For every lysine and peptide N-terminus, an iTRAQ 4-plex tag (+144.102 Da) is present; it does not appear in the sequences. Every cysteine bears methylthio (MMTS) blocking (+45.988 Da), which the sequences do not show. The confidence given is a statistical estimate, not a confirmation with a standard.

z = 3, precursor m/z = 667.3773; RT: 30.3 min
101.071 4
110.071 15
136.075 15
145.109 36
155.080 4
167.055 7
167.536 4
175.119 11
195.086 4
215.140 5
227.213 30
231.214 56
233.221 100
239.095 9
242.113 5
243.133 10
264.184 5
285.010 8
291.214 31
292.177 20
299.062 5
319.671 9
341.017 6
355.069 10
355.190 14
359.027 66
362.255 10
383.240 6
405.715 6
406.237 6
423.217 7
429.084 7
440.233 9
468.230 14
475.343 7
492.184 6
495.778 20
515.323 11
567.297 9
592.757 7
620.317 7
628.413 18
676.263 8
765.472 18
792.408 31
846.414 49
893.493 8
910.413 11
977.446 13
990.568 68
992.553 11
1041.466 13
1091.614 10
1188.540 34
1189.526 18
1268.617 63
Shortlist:
1. EGHVAATVTPQHLLLNR | 99%
Modifications: only the fixed ones
Calculated monoisotopic mass: 1999.1085 Da
Precursor error: +0.8 ppm
Cleavages seen: 11 of 16
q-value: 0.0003
Observed mass: 1999.110 Da
Order not fixed by the main ion series: E1-H3, P10-Q11, L14-N16
Peaks accounted for:
101.071 4 Q immonium
110.071 15 H immonium
136.075 15 ?
145.109 36 whole tag
155.080 4 ?
167.055 7 ?
167.536 4 ?
175.119 11 y1
195.086 4 ?
215.140 5 ?
227.213 30 ?
231.214 56 ?
233.221 100 ?
239.095 9 ?
242.113 5 ?
243.133 10 ?
264.184 5 ?
285.010 8 ?
291.214 31 ?
292.177 20 ?
299.062 5 ?
319.671 9 b5 2+
341.017 6 ?
355.069 10 ?
355.190 14 b6 2+
359.027 66 ?
362.255 10 ?
383.240 6 y6 2+
405.715 6 b7 2+
406.237 6 ?
423.217 7 ?
429.084 7 ?
440.233 9 a3
468.230 14 b3
475.343 7 ?
492.184 6 ?
495.778 20 ?
515.323 11 y4
567.297 9 b4
592.757 7 ?
620.317 7 b5-H2O
628.413 18 y5
676.263 8 ?
765.472 18 y6
792.408 31 b7-H2O
846.414 49 ?
893.493 8 ?
910.413 11 ?
977.446 13 ?
990.568 68 y8
992.553 11 ?
1041.466 13 ?
1091.614 10 y9
1188.540 34 ?
1189.526 18 ?
1268.617 63 ?

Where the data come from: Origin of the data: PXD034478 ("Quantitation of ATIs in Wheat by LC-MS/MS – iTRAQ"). The study covers Triticum aestivum and Triticum turgidum subsp. durum. Flour extracted with 50% 1-propanol/Tris/DTT (total extractable protein), acetone precipitation, trypsin digestion, iTRAQ 4-plex labelling, high-pH RP fractionation into 12 fractions, nanoLC on PepMap C18 with Q Exactive HF DDA. Experimental condition: material: wholemeal flour (grain); extract: total extractable protein (50% 1-propanol, Tris-HCl, DTT), tryptic peptides; itraq mix: control cultivar (114, 116) and ATI-silenced line (115, 117). The proteins had been digested by trypsin. Measurements were performed with Q Exactive HF as the instrument.